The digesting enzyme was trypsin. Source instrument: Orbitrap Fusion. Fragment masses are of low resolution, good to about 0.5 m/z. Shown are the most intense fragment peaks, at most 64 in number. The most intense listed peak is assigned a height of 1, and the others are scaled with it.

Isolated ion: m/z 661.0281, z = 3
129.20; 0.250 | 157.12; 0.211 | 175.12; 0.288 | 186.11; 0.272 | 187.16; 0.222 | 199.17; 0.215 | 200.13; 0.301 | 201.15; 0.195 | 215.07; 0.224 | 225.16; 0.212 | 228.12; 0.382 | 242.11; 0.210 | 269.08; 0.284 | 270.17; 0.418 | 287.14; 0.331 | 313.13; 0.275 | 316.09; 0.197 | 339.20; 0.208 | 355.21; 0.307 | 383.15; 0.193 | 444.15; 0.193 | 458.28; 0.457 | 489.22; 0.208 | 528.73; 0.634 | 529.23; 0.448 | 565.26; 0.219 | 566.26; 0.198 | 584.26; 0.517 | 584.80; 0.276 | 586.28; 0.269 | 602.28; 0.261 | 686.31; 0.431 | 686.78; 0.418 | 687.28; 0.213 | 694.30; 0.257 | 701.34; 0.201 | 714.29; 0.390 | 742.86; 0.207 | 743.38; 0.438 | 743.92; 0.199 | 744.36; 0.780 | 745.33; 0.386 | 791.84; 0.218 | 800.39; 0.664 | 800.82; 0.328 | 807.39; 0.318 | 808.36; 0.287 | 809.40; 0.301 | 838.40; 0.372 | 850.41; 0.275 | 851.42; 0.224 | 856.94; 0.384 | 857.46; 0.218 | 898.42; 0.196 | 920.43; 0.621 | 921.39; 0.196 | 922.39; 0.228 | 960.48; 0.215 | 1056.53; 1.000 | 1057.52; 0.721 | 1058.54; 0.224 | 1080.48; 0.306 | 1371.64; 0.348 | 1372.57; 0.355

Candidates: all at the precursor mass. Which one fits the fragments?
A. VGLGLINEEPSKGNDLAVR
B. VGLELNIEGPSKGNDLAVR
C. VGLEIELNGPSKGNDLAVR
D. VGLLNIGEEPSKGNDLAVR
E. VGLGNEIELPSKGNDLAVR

It is D, VGLLNIGEEPSKGNDLAVR.

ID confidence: 0.99
Labelled peaks:
| m/z | ion |
|---|---|
| 157.12 | b2 |
| 175.12 | y1 |
| 242.11 | a3 |
| 270.17 | b3 |
| 287.14 | y5++ |
| 383.15 | b4 |
| 458.28 | y4 |
| 528.73 | y10++ |
| 584.80 | y11-NH3++ or y11-H2O++ |
| 686.31 | y13++ |
| 743.38 | y14++ |
| 744.36 | y7 |
| 745.33 | y7 isotope |
| 800.39 | y15++ |
| 856.94 | y16++ |
| 1056.53 | y10 |
| 1057.52 | y10 isotope |
| 1371.64 | y13 |
| 1372.57 | y13 isotope |